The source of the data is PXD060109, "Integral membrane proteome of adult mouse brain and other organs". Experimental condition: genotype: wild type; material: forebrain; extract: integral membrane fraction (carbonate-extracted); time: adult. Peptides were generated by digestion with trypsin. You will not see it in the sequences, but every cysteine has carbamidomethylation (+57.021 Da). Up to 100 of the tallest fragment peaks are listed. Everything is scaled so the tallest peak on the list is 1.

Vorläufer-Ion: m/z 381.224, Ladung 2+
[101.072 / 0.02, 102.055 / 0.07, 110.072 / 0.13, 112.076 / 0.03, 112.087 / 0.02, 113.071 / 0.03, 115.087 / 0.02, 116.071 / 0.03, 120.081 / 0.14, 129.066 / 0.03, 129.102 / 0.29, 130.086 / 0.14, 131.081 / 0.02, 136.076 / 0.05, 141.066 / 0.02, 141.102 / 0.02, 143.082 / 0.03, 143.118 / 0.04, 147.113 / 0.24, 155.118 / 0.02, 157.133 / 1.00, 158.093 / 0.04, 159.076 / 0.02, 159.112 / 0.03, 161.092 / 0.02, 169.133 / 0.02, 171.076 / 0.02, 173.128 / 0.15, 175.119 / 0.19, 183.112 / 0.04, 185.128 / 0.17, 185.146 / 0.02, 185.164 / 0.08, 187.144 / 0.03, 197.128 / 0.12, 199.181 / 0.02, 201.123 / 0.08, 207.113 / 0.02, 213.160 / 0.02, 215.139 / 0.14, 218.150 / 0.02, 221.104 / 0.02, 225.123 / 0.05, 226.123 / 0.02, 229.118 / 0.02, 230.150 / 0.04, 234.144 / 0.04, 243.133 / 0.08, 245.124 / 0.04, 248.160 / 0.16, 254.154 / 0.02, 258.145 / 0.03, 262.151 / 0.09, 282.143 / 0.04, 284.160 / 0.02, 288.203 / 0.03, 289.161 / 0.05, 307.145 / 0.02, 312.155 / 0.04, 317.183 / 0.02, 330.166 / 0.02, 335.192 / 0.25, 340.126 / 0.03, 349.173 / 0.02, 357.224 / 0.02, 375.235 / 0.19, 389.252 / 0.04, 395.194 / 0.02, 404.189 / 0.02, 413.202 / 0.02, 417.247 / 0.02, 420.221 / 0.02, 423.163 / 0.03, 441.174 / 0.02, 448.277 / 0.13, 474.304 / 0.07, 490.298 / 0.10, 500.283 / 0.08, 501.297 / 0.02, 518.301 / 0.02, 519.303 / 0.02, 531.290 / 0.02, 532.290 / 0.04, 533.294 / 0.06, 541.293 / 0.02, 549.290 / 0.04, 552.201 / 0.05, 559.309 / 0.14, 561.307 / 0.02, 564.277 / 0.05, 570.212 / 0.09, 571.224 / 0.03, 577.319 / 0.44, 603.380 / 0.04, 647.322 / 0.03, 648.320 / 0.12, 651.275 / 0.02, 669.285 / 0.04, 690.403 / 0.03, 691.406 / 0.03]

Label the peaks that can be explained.
y1 (147.113) | y2 (248.160) | y3 (335.192) | y4 (448.277) | y5 (577.319) | y5(2+) (289.161) | y6 (690.403) | b2 (185.128) | y1-H2O (129.102) | y1-NH3 (130.086) | y2-H2O (230.150) | y3-H2O (317.183) | y5-H2O (559.309) | a2 (157.133) | int(LS-CO) (173.128) | int(LS-H2O) (183.112) | int(LS) (201.123) | int(IE-CO) (215.139) | int(IE-H2O) (225.123) | int(IE) (243.133) | int(ELS-H2O) (312.155) | int(ELS) (330.166) | E immonium (102.055)

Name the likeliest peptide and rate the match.
AIELSTK (confidence 99%)

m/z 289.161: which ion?
m/z 289.161 represents y5(2+), namely the last 5 residues (ELSTK), charge 2+.

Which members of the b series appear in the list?
b2.